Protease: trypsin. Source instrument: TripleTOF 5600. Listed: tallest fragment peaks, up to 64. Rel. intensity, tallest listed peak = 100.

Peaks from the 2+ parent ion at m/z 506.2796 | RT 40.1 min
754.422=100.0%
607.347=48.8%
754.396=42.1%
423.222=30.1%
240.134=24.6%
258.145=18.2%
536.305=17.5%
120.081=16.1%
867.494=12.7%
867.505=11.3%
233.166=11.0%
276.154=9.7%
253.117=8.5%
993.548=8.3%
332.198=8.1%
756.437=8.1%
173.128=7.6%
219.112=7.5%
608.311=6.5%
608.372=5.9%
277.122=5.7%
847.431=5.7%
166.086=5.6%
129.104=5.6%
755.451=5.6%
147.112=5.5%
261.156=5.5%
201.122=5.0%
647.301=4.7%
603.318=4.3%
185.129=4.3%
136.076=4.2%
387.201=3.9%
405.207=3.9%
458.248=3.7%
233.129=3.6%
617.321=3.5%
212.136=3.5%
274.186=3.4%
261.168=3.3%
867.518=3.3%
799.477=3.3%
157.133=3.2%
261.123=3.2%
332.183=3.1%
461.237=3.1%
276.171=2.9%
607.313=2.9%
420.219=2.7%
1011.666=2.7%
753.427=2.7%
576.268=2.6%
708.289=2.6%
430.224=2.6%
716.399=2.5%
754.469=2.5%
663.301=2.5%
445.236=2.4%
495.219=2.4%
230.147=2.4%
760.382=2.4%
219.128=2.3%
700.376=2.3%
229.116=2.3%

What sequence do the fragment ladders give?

The neutral mass is 1010.545 Da for the 2+ precursor at m/z 506.2796.

For the y series, read from the C-terminus and start from water plus a proton (19.018):
y1 147.112: +128.094 = K
y2 276.154: +129.042 = E
y3 423.222: +147.068 = F
y4 536.305: +113.083 = L/I
y5 607.347: +71.042 = A
y6 754.422: +147.075 = F
y7 867.494: +113.072 = L/I
The last y ion falls 144.06 short of MH+, which corresponds to maybe G + S; order not shown

b ions: N-terminus first, starting mass one proton (1.007):
b? 258.145: +257.138 = maybe E + K, or R + T; order not shown
b? 405.207: +147.062 = F

Sequence with mass gaps: {144.06}LFALFEK. L is written for L/I.

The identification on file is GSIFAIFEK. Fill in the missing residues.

144.06 = GS (calculated 144.053)
Peptide mass: 1010.544 Da (calculated).

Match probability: 99%
What each peak is: 120.081: imm F, 129.104: y1-H2O, 147.112: y1, 157.133: int. AI-CO, 173.128: int. SI-CO, 185.129: int. AI, 201.122: int. SI, 219.112: int. FA, 230.147: a3, 240.134: b3-H2O, 258.145: b3, 276.154: y2, 332.198: int. IFA, 387.201: b4-H2O, 405.207: b4, 423.222: y3, 461.237: int. AIFE, 536.305: y4, 607.347: y5, 754.422: y6, 847.431: b8-H2O, 867.494: y7